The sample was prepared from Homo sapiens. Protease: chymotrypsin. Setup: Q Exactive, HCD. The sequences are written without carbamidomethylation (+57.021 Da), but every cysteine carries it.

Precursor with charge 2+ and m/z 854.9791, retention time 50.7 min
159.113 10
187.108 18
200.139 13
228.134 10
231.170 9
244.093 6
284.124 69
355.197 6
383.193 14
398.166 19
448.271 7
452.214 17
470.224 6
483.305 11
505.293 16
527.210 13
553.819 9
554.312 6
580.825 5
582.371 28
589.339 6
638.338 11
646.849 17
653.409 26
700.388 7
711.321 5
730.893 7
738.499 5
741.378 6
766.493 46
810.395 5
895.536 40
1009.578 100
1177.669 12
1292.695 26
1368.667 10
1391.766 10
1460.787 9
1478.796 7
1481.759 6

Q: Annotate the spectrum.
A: 159.113: internal VS-CO; 187.108: internal VS; 231.170: y2; 244.093: internal EN; 284.124: internal PAD; 383.193: internal PADV; 398.166: internal NPAD; 448.271: b9++; 470.224: internal PADVS; 483.305: b5; 505.293: b10++; 553.819: b11++; 580.825: b12-NH3++; 582.371: b6; 589.339: b12++; 638.338: b13-NH3++; 646.849: b13++; 653.409: b7; 700.388: y7; 730.893: b15-H2O++; 738.499: a8; 766.493: b8; 895.536: b9; 1009.578: b10; 1177.669: b12; 1292.695: b13; 1391.766: b14; 1460.787: b15-H2O; 1478.796: b15

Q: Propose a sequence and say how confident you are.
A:
1) AARAIVAIENPADVSVI (prob. 99%)

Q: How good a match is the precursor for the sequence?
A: The error is -4.8 ppm, given a calculated m/z of 854.9832.